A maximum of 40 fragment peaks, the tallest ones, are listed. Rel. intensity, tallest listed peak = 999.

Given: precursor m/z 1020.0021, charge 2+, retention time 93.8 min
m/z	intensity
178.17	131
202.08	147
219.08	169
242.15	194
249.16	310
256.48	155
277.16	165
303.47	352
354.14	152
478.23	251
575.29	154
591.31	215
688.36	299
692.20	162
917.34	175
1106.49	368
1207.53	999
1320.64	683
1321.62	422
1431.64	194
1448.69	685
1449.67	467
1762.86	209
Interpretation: YISNIQITSSEDLGVEDR 90%
Modifications: none; Chemical formula: C86H139N23O34; Monoisotopic mass: 2037.9855 Da; Intensity explained: 69%; Cleavages seen: 8 of 17; Protein's organism: Bacillus atrophaeus; Stretches of unproven order: Y1-I2, S3-N4, S9-D12, G14-R18
Fragment ions:
178.17	131	?
202.08	147	internal SN
219.08	169	?
242.15	194	internal IQ
249.16	310	a2
256.48	155	?
277.16	165	b2
303.47	352	?
354.14	152	?
478.23	251	b4
575.29	154	y5
591.31	215	b5
688.36	299	y6
692.20	162	?
917.34	175	?
1106.49	368	y10
1207.53	999	y11
1320.64	683	y12
1321.62	422	?
1431.64	194	y13-NH3
1448.69	685	y13
1449.67	467	?
1762.86	209	y16

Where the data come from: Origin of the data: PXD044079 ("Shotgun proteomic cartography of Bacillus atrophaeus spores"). The sample is from Bacillus atrophaeus ATCC 9372. Digestion of the proteins employed trypsin. The measurements were made on Q Exactive HF.